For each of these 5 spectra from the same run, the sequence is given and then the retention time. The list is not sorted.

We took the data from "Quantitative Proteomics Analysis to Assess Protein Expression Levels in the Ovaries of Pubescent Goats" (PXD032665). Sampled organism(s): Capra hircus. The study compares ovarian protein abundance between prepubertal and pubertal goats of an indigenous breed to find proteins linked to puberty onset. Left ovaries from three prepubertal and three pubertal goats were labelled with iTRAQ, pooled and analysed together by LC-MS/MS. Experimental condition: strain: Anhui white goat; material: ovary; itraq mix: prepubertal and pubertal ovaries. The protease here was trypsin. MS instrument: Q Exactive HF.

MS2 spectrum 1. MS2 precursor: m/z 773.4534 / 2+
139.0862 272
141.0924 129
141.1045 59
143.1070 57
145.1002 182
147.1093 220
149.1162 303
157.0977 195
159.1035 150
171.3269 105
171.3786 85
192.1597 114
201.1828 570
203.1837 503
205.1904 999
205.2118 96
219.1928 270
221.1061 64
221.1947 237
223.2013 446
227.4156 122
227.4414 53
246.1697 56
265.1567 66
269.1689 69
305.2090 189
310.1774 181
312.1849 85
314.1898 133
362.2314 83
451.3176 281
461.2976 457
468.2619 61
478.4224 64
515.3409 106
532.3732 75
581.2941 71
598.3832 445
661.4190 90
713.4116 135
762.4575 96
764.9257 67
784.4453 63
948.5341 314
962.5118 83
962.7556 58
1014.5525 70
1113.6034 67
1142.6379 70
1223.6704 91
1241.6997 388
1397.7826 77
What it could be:
- VK(itraq8)ETADFK(itraq8) (confidence 0.99)
Annotation:
y1: 451.3176
y2: 598.3832
y3: 713.4116
y4: 784.4453
y6: 1014.5525
b2: 532.3732
b3: 661.4190
b4: 762.4575
b6: 948.5341
b2-NH3: 515.3409
RT (min): 25.2

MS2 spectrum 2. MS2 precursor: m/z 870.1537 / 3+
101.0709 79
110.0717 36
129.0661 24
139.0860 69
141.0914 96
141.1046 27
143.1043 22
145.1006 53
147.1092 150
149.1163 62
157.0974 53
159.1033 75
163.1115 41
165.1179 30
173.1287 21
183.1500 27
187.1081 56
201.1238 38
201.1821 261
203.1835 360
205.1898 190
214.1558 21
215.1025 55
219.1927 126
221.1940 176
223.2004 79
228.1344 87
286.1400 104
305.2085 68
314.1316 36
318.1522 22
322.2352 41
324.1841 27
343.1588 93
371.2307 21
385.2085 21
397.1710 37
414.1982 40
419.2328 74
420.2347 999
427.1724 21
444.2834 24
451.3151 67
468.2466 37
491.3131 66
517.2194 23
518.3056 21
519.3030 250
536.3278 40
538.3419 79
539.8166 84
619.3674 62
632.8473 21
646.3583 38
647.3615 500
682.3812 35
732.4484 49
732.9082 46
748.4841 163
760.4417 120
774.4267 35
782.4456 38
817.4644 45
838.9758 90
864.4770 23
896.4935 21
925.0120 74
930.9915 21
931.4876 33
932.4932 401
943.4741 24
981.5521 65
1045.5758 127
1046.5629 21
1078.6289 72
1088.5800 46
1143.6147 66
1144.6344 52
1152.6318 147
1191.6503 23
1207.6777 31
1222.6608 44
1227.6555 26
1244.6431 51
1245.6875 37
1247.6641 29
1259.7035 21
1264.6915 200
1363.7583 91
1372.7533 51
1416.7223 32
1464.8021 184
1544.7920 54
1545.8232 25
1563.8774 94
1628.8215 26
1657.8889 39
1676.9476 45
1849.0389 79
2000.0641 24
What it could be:
- (itraq8)-DVQIGDIVTVGEC(cam)R(me)PLSK(itraq8) (confidence 0.90)
Annotation:
y1: 451.3151
y2: 538.3419
y4: 748.4841
y6: 1078.6289
y6^2: 539.8166
y7: 1207.6777
y8: 1264.6915
y8^2: 632.8473
y9: 1363.7583
y9^2: 682.3812
y10: 1464.8021
y10^2: 732.9082
y11: 1563.8774
y11^2: 782.4456
y12: 1676.9476
y12^2: 838.9758
y13^2: 896.4935
y14^2: 925.0120
y15^2: 981.5521
b1: 420.2347
b2: 519.3030
b3: 647.3615
b4: 760.4417
b5: 817.4644
b6: 932.4932
b7: 1045.5758
b8: 1144.6344
b9: 1245.6875
b14^2: 930.9915
y8-NH3: 1247.6641
a2: 491.3131
a3: 619.3674
a4: 732.4484
parent-NH3^3: 864.4770
internal-VG: 157.0974
internal-VT-CO: 173.1287
internal-VT: 201.1238
internal-VQ: 228.1344
internal-IGD: 286.1400
internal-GDIV: 385.2085
internal-QIGD: 414.1982
imm Q: 101.0709
cleaved tag: 305.2085
b14^2+i: 931.4876
RT (min): 46.1

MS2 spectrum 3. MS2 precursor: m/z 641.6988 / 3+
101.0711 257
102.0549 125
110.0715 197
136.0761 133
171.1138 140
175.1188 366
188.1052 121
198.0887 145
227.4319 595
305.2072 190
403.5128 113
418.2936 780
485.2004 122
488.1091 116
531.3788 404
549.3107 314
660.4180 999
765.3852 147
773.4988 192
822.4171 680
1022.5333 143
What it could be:
- (itraq8)-LLELQSIGTN(deam)NFLR (confidence 0.95)
Annotation:
y1: 175.1188
y4: 549.3107
y6: 765.3852
y7: 822.4171
y9: 1022.5333
b1: 418.2936
b2: 531.3788
b3: 660.4180
b4: 773.4988
internal-IG: 171.1138
imm Q: 101.0711
imm E: 102.0549
RT (min): 57.8

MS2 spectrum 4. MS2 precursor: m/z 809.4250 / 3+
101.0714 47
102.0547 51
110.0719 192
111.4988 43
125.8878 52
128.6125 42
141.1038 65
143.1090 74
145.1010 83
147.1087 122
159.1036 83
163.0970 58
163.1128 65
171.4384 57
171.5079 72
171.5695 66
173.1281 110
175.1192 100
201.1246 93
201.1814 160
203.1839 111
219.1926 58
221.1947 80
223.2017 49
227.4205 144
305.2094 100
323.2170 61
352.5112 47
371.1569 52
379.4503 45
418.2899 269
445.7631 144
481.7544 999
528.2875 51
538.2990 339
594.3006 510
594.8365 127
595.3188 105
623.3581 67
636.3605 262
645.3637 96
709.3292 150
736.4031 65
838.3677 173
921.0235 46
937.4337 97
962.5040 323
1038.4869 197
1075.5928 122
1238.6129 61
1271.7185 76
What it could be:
- (itraq8)-MRPASDILTVTVEN(deam)SQGFR (confidence 0.98)
Annotation:
y1: 175.1192
y5: 594.3006
y6: 709.3292
y7: 838.3677
y8: 937.4337
y9: 1038.4869
y11: 1238.6129
b6: 962.5040
b6^2: 481.7544
b7: 1075.5928
b7^2: 538.2990
b8^2: 594.8365
b9^2: 645.3637
b9-H2O: 1271.7185
b9-H2O^2: 636.3605
internal-TV-CO: 173.1281
internal-TV: 201.1246
internal-PASD: 371.1569
imm Q: 101.0714
imm E: 102.0547
RT (min): 46.2

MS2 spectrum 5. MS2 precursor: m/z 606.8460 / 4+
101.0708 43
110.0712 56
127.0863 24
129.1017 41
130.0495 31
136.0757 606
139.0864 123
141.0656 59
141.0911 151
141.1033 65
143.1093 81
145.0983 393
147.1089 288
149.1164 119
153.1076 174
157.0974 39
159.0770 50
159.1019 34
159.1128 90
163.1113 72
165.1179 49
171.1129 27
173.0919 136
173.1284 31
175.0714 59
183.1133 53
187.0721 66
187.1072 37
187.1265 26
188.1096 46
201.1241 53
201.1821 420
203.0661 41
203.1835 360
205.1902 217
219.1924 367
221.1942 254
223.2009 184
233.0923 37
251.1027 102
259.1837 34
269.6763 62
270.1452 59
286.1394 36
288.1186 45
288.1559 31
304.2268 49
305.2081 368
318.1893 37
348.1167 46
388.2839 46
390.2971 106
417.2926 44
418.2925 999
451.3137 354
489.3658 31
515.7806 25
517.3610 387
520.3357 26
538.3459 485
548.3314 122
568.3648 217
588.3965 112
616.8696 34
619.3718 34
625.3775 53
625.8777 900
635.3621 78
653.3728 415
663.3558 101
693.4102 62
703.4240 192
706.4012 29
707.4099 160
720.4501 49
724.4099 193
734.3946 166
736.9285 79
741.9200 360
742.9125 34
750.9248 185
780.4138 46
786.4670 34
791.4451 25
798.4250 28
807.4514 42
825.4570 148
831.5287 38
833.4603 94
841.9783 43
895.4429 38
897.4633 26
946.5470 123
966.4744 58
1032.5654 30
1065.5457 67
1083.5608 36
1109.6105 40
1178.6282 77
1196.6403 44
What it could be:
- (itraq8)-IVADK(itraq8)DYSVTAN(deam)SK(itraq8) (confidence 0.99)
Annotation:
y1: 451.3137
y2: 538.3459
y2^2: 269.6763
y3: 653.3728
y4: 724.4099
y5: 825.4570
b1: 418.2925
b2: 517.3610
b3: 588.3965
b4: 703.4240
b5^2: 568.3648
b6^2: 625.8777
b7^2: 707.4099
b8^2: 750.9248
y2-H2O: 520.3357
y3-H2O: 635.3621
y4-H2O: 706.4012
y5-H2O: 807.4514
b6-H2O^2: 616.8696
b8-H2O^2: 741.9200
b9-H2O^2: 791.4451
b10-H2O^2: 841.9783
a1: 390.2971
a2: 489.3658
internal-AD-CO: 159.0770
internal-SV-CO: 159.1128
internal-VA: 171.1129
internal-TA: 173.0919
internal-VT-CO: 173.1284
internal-N(deam)S-CO: 175.0714
internal-VT-H2O: 183.1133
internal-AD: 187.0721
internal-SV: 187.1072
internal-VT: 201.1241
internal-N(deam)S: 203.0661
internal-YS-H2O: 233.0923
internal-YS: 251.1027
internal-SVT-H2O: 270.1452
internal-VAD: 286.1394
internal-TAN(deam): 288.1186
internal-SVT: 288.1559
internal-DK(itraq8): 548.3314
internal-ADK(itraq8): 619.3718
internal-DK(itraq8)D: 663.3558
internal-ADK(itraq8)D: 734.3946
internal-K(itraq8)DYS: 798.4250
imm Y: 136.0757
cleaved tag: 305.2081
RT (min): 34.9